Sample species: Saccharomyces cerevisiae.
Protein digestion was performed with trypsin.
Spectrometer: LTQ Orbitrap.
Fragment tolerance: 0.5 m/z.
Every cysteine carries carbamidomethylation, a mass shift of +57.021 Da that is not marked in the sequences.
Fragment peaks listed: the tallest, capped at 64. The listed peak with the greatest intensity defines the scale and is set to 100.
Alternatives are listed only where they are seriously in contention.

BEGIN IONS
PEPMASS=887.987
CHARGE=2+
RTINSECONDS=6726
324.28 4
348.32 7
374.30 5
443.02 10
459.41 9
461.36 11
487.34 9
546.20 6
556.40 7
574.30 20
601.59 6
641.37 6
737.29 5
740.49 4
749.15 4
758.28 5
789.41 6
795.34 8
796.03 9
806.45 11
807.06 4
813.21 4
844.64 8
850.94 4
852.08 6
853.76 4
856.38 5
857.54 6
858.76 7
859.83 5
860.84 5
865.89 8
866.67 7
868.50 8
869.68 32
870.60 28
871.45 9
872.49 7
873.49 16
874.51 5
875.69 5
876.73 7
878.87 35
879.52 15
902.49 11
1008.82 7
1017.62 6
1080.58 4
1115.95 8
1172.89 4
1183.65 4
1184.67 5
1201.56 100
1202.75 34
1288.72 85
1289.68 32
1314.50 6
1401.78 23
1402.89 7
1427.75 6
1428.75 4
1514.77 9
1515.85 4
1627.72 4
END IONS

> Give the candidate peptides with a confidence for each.
YPLLSPSDLSQILSNK
Conf.: 99%

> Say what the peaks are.
374.30 (b3); 443.02 (y8-H2O++); 459.41 (a4); 461.36 (y4); 487.34 (b4); 546.20 (a5); 574.30 (b5 or y5); 740.49 (b7-H2O); 789.41 (y7); 806.45 (y15++); 856.38 (b8-NH3); 873.49 (b8); 874.51 (b8 M+1); 878.87 (precursor-H2O++); 902.49 (y8); 1017.62 (y9); 1201.56 (y11 or b11); 1288.72 (y12); 1289.68 (y12 M+1); 1401.78 (y13); 1402.89 (y13 M+1); 1427.75 (b13); 1428.75 (b13 M+1); 1514.77 (y14 or b14)